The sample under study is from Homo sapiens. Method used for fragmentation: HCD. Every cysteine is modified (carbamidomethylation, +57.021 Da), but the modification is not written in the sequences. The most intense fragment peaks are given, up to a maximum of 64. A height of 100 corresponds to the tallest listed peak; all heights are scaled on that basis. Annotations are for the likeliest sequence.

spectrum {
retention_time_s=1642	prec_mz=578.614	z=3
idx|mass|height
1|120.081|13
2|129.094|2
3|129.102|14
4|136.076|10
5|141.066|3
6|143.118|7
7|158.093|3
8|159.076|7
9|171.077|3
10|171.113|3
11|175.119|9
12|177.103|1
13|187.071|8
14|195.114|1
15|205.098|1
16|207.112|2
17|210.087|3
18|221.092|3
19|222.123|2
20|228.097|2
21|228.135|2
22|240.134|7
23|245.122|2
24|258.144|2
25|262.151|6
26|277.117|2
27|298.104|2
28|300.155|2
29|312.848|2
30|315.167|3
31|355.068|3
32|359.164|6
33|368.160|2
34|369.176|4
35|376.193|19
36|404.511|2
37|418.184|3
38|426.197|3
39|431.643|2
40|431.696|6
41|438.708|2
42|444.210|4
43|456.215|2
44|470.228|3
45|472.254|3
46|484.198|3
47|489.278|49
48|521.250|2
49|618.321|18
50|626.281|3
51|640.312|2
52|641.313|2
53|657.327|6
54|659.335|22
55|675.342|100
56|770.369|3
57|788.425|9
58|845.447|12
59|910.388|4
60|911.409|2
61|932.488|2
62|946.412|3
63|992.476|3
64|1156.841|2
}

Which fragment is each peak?
675.342: y6, 489.278: y4, 376.193: y3, 618.321: y5, 845.447: y8, 175.119: y1, 788.425: y7, 187.071: int(DA), 240.134: b2-H2O, 159.076: int(GT), 143.118: int(GL-CO), 359.164: y3-NH3, 262.151: y2, 657.327: y6-H2O, 444.210: int(KEDA), 369.176: b3-H2O, 141.066: int(GT-H2O), 158.093: y1-NH3, 946.412: b10, 315.167: int(LNS), 171.113: int(GL), 472.254: y4-NH3, 626.281: b6-H2O, 932.488: y9, 228.135: int(LN), 245.122: y2-NH3, 258.144: b2, 521.250: b11-H2O++, 300.155: int(LGE)

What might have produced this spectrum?
1. EKEDAAGTSGLGELNSR (99%)